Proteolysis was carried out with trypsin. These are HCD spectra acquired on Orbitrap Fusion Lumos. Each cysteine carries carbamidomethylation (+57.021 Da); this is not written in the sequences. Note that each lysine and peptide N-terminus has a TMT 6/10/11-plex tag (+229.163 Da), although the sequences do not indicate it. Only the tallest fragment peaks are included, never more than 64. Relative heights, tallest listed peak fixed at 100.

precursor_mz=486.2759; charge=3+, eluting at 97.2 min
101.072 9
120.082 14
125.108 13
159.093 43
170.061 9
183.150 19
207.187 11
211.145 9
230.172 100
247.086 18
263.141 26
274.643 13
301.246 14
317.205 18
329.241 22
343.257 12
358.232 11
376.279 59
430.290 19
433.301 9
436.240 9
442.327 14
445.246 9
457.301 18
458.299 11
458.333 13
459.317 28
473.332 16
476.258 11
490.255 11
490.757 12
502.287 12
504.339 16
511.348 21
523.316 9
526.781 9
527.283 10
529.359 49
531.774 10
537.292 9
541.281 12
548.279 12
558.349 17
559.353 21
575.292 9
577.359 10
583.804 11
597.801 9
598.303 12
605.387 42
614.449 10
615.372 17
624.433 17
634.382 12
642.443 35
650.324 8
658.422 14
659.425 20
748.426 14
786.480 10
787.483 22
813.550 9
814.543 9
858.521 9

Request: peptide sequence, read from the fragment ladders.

The uncharged mass of the precursor at m/z 486.2759 (3+) is 1455.806 Da.

Start at 1.007 (a proton) and follow the b series from the N-terminus:
b1 317.205: +316.198 = S with the terminal +229.16
b2 430.290: +113.085 = L/I
b3 577.359: +147.069 = F
b4 634.382: +57.023 = G
b5 748.426: +114.044 = N
The gap from the last b ion to the whole peptide (MH+, less water) is 690.38, which corresponds to a stretch of undetermined residues

So far the sequence reads SLFGN(690.38 Da), with masses in place of the unread parts. Leu and Ile weigh the same, so both are written L.

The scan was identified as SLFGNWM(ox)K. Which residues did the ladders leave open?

- WM(ox)K(tmt): calculated 690.373, observed 690.38
Calculated mass 1455.795 Da; observed 1455.806 Da.

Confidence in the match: near certain
Peak assignments: 230.17: tag ion | 376.28: y1 | 159.09: immonium W | 459.32: y2-CH4SO | 559.35: b3-H2O | 430.29: b2 | 317.21: b1 | 120.08: immonium F | 748.43: b5 | 634.38: b4 | 577.36: b3 | 523.32: y2